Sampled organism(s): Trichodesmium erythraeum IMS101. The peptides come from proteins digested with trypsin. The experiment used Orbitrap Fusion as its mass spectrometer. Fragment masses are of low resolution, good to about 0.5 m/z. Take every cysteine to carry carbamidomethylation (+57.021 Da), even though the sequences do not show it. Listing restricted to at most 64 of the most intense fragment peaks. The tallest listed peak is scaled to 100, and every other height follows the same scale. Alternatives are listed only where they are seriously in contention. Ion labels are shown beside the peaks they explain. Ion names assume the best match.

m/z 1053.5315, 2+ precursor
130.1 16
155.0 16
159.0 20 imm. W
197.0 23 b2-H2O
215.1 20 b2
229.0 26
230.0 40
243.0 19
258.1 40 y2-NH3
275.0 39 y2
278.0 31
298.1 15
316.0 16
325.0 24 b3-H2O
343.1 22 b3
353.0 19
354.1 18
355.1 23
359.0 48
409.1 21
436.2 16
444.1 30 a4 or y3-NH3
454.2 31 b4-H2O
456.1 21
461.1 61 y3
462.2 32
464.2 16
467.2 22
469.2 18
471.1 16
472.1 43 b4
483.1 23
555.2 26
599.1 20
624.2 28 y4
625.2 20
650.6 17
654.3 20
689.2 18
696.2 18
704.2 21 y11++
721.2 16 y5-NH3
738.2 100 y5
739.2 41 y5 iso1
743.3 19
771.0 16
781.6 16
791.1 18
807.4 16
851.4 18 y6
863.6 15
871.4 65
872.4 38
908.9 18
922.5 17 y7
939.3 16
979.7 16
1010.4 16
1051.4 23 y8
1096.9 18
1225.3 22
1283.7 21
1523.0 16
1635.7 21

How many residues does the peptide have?
Residues: 17.

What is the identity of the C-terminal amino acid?
That is lysine (K).

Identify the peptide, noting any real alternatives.
ITQELNQLDEAINYWQK, near certain

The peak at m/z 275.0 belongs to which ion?
m/z 275.0 represents y2, namely the last 2 residues (QK), charge 1+.

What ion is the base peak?
The peak at m/z 738.2 is assigned to y5, which represents the last 5 residues (NYWQK), charge 1+.